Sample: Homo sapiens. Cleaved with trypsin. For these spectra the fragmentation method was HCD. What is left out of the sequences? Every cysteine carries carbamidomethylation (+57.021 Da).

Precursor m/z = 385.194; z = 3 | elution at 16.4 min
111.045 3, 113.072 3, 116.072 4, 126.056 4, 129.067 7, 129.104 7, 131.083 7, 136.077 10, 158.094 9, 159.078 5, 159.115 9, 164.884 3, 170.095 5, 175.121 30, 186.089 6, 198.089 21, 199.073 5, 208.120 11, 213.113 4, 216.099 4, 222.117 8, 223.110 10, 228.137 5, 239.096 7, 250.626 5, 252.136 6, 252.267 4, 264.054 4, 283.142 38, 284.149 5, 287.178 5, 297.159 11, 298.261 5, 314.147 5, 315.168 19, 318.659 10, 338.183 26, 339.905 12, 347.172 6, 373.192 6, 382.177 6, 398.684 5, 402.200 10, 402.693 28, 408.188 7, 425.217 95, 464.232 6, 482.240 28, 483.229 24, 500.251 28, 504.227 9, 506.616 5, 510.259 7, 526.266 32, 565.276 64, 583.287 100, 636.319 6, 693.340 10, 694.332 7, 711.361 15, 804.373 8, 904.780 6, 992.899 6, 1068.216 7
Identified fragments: 175.121 = y1 +R, 338.183 = y2 +Y, 425.217 = y3 +S, 213.113 = y3++, 526.266 = y4 +T, 583.287 = y5 +G, 216.099 = b2 +QS, 315.168 = b3 +V, 500.251 = b5 +QG, 158.094 = y1-NH3, 408.188 = y3-NH3, 565.276 = y5-H2O, 283.142 = y5-H2O++, 636.319 = y6-H2O, 318.659 = y6-H2O++, 693.340 = y7-H2O, 347.172 = y7-H2O++, 198.089 = b2-H2O, 199.073 = b2-NH3, 297.159 = b3-H2O, 482.240 = b5-H2O, 483.229 = b5-NH3, 129.067 = internal GA, 131.083 = internal GT-CO, 159.078 = internal GT, 186.089 = internal QG, 228.137 = internal VQ, 314.147 = internal QGAG, 136.077 = imm(Y)
Match: QSVQGAGTSYR (prob. 99%)
Modified residues: none | Formula: C47H76N16O18 | Calculated monoisotopic mass: 1152.5523 Da | From protein: CASP8 and FADD-like apoptosis regulator (CFLAR, O15519) | Position in protein: 173-183